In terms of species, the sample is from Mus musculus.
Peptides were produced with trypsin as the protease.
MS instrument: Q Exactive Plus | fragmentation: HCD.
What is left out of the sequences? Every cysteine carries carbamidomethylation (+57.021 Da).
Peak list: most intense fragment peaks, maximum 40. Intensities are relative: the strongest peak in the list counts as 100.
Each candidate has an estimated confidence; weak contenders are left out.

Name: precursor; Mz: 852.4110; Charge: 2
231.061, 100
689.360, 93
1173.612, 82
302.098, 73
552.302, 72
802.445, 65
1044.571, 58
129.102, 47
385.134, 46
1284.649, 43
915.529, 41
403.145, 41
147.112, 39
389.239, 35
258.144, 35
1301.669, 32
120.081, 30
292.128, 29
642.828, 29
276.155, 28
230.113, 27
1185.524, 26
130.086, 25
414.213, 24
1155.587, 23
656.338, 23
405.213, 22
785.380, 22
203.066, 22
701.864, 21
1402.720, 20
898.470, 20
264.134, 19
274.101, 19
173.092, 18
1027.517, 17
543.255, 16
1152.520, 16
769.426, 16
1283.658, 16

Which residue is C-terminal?
K (lysine).

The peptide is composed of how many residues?
Number of residues: 14.

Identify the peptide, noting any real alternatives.
DN(+0.98)ATQEEILHYLEK - 95%

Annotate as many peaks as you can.
mz,ion
129.102,y1-H2O+
130.086,y1-NH3+
147.112,y1+
173.092,internal AT
203.066,a2+
230.113,internal TQ
231.061,b2+
258.144,y2-H2O+
274.101,a3+
276.155,y2+
302.098,b3+
385.134,b4-H2O+
389.239,y3+
403.145,b4+
414.213,internal LHY
543.255,internal HYLE
552.302,y4+
642.828,y10-NH3++
689.360,y5+
701.864,y11++
802.445,y6+
915.529,y7+
1044.571,y8+
1152.520,b10+
1173.612,y9+
1283.658,y10-H2O+
1284.649,y10-NH3+
1301.669,y10+
1402.720,y11+

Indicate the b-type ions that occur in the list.
b2, b3, b4 and b10.

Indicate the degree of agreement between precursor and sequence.
The calculated m/z comes out at 852.4098, for an error of +1.4 ppm.

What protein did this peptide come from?
Prosaposin (Psap, Q61207), residues 79 to 92.

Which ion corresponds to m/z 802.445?
Ion y6+ is the peak at m/z 802.445: the last 6 residues (LHYLEK), charge 1+.